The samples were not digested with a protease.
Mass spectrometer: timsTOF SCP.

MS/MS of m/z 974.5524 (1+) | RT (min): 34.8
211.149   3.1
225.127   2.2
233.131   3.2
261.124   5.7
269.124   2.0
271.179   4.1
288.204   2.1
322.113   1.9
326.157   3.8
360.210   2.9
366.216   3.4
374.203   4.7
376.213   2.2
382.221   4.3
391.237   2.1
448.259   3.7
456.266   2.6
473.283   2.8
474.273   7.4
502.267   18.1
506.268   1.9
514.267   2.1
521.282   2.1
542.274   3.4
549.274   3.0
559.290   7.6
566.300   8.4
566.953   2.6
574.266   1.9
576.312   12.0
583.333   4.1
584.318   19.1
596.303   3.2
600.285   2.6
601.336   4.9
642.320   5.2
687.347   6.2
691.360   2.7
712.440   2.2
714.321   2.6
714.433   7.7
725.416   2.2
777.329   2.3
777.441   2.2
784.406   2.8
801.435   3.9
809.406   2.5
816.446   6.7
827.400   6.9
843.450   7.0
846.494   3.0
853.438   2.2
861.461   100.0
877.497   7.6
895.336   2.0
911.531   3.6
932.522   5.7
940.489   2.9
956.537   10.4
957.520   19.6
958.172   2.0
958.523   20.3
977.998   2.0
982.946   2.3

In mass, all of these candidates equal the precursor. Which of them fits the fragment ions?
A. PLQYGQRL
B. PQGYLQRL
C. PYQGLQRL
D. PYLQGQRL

Option D: PYLQGQRL.

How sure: high
Assigned peaks: 958.523: precursor-NH3 M+1, 957.520: precursor-NH3, 584.318: y5-NH3, 502.267: b4, 956.537: precursor-H2O, 714.433: y6, 559.290: b5, 877.497: y7, 474.273: a4, 843.450: b7, 687.347: b6, 261.124: b2, 601.336: y5, 374.203: b3, 233.131: a2, 473.283: y4, 288.204: y2